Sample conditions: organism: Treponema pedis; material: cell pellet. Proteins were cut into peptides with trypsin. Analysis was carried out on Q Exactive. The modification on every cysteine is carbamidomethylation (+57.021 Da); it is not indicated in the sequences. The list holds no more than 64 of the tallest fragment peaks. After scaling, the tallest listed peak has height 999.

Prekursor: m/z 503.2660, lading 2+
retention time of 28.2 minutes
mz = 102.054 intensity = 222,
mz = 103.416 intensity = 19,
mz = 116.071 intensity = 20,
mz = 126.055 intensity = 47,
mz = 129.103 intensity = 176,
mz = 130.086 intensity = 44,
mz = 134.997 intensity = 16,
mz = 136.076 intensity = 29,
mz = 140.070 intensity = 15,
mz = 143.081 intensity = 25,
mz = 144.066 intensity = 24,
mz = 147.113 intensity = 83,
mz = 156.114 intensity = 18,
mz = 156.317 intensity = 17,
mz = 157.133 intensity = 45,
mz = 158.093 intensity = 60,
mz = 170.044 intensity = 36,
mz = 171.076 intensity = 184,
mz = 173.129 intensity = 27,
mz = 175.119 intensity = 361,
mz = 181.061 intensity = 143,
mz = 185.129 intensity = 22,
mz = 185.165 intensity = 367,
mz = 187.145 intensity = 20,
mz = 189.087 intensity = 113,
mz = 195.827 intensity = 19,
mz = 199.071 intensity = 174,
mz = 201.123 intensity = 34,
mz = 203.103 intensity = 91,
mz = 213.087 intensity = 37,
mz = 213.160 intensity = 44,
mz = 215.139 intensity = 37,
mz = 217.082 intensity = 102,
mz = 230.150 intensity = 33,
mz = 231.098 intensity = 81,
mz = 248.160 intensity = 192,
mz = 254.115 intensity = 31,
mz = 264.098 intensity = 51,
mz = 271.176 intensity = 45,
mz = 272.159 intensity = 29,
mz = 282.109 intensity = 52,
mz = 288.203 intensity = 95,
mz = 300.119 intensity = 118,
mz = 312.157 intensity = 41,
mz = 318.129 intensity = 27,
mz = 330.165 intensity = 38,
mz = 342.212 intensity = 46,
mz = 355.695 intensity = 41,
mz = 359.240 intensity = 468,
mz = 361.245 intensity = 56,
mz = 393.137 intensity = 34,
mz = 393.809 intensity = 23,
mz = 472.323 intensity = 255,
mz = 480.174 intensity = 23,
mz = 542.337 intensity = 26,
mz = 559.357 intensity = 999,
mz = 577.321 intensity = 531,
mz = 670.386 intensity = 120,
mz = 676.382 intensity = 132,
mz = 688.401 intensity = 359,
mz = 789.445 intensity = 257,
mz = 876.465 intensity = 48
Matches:
1. ESTESIALR [99%]
PTMs: none | Chemical formula: C41H72N12O17 | Theoretical neutral mass: 1004.5138 Da | Mass error: +3.6 ppm | Bonds covered: 7 of 8 | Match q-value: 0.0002
Labelled peaks: a1 at 102.054, int(IA-CO) at 157.133, y1-NH3 at 158.093, int(SI-CO) at 173.129, y1 at 175.119, int(IA) at 185.129, a2 at 189.087, b2-H2O at 199.071, int(SI) at 201.123, int(TE-CO) at 203.103, int(TE-H2O) at 213.087, b2 at 217.082, int(TE) at 231.098, y2-NH3 at 271.176, int(SIA) at 272.159, y2 at 288.203, b3-H2O at 300.119, int(ESI-H2O) at 312.157, b3 at 318.129, int(ESI) at 330.165, y3-NH3 at 342.212, y3 at 359.240, y4 at 472.323, y5 at 559.357, y6-H2O at 670.386, y6 at 688.401, y7 at 789.445